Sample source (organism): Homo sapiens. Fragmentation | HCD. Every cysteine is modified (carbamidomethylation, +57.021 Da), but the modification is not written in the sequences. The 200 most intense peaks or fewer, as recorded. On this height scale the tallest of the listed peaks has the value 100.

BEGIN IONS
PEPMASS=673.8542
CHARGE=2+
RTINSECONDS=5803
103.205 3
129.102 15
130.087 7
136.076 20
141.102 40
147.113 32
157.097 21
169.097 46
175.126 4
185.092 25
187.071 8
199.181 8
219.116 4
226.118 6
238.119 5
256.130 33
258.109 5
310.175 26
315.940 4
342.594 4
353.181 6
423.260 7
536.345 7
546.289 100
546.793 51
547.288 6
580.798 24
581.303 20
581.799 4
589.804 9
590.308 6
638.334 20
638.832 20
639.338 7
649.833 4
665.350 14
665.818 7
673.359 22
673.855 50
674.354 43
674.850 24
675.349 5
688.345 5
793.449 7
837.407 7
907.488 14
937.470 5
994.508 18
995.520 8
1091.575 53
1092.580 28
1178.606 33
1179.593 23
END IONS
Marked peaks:
* 147.113 = y1+ +K
* 310.175 = y2+ +Y
* 423.260 = y3+ +L
* 536.345 = y4+ +L
* 793.449 = y7+ +GAE
* 907.488 = y8+ +N
* 994.508 = y9+ +S
* 1091.575 = y10+ +P
* 546.289 = y10++
* 1178.606 = y11+ +S
* 589.804 = y11++
* 638.334 = y12++ +P
* 169.097 = b2+ +AP
* 256.130 = b3+ +S
* 353.181 = b4+ +P
* 129.102 = y1-H2O+
* 130.087 = y1-NH3+
* 580.798 = y11-H2O++
* 238.119 = b3-H2O+
* 141.102 = a2+
* 673.855 = prec++
* 157.097 = int(PS-CO)
* 185.092 = int(PS)
* 258.109 = int(GAE)
* 136.076 = imm. Y
* 546.793 = y10++ isotope
* 581.303 = y11-H2O++ isotope
* 590.308 = y11++ isotope
* 638.832 = y12++ isotope
* 639.338 = y12++ 2nd isotope
* 674.354 = prec++ isotope
* 995.520 = y9+ isotope
* 1092.580 = y10+ isotope
Candidate: APSPSNGAELLYK
Reliability: very high
Mods: none; Cleavages seen: 10 of 12; Neutral mass: 1345.694 Da